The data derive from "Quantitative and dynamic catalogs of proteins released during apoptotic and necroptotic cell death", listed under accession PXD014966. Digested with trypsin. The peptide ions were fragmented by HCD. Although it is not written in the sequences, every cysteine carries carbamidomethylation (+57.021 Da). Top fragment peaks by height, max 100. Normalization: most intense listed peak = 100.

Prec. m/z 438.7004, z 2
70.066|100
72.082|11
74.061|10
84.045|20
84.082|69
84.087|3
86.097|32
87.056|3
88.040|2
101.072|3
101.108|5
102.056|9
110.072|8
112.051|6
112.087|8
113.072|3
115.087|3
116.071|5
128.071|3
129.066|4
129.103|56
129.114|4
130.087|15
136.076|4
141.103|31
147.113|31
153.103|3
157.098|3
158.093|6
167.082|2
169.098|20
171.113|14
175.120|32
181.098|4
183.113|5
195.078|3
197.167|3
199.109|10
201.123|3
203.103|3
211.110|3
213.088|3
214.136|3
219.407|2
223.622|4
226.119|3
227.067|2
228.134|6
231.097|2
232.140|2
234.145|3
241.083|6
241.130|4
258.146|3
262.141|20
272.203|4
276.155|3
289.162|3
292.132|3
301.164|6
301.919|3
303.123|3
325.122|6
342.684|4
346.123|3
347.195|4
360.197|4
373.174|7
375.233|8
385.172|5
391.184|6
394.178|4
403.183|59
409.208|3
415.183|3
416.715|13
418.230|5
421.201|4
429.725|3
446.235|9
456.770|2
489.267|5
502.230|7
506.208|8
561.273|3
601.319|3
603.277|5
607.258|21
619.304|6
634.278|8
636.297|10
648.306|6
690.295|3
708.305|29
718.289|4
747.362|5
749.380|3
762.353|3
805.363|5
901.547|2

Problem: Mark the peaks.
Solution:
147.11,y1 +K
262.14,y2 +D
391.18,y3 +E
506.21,y4 +D
607.26,y5 +T
708.31,y6 +T
805.36,y7 +P
403.18,y7^2+
169.10,b2 +AP
129.10,y1-18
130.09,y1-17
373.17,y3-18
690.30,y6-18
394.18,y7-18^2+
141.10,a2
346.12,internal TDE
415.18,internal PTTD
70.07,immonium P
74.06,immonium T
84.05,immonium E-18
84.08,immonium K-17
88.04,immonium D
101.11,immonium K
102.06,immonium E

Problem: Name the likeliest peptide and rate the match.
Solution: APTTDEDK
Certainty: 99%
Another precursor seems to contribute: LNSNSGAGR (2+), giving y1 175.12, b2 228.13, y2 232.14, y4 360.20, y6 561.27, y7 648.31, y8 762.35